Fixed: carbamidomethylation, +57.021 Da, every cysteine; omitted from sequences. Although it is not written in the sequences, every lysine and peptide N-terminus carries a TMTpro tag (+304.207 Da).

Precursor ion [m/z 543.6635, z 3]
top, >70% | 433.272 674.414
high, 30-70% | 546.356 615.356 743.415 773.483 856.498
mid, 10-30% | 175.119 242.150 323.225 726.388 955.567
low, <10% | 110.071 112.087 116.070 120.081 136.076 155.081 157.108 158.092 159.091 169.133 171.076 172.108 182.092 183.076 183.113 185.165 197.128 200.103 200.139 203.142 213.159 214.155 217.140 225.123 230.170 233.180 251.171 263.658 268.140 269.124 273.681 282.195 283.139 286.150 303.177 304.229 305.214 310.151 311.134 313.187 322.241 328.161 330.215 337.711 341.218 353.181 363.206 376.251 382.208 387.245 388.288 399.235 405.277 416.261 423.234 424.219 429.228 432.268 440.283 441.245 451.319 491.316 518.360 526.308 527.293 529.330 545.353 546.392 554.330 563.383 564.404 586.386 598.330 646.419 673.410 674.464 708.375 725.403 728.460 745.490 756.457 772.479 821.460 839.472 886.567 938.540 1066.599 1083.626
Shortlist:
1. QIQVLQAQLQR 99%
Modified residues: only the fixed ones
Formula: C65[13C]7H126N20[15N]2O20
Calculated mass: 1627.9694 Da
Matched intensity: 76%
Bond coverage: 9 of 10
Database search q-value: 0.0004
Protein match: Sarcolemmal membrane-associated protein (SLMAP, Q14BN4)
Protein positions: 544-554
Order taken from the database: A7-Q8
Assignments: 112.087 = imm R-NH3; 157.108 = y1-H2O; 158.092 = y1-NH3; 172.108 = internal QA-CO; 175.119 = y1; 185.165 = internal VL-CO; 200.103 = internal QA; 213.159 = internal VL; 214.155 = internal IQ-CO; 242.150 = internal IQ; 286.150 = y2-NH3; 303.177 = y2; 305.214 = tag ion; 313.187 = internal LQA; 328.161 = internal QAQ; 341.218 = internal IQV; 399.235 = y3-NH3; 405.277 = a1; 416.261 = y3; 433.272 = b1; 441.245 = internal LQAQ; 518.360 = a2; 526.308 = y4-H2O; 527.293 = y4-NH3; 529.330 = b2-NH3; 546.356 = b2; 598.330 = y5-NH3; 615.356 = y5; 646.419 = a3; 674.414 = b3; 726.388 = y6-NH3; 743.415 = y6; 745.490 = a4; 756.457 = b4-NH3; 773.483 = b4; 839.472 = y7-NH3; 856.498 = y7; 886.567 = b5; 938.540 = y8-NH3; 955.567 = y8; 1066.599 = y9-NH3; 1083.626 = y9

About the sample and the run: Organism: Homo sapiens. The proteins were cleaved with trypsin. Fragment spectra were generated by HCD and measured on Orbitrap Exploris 480.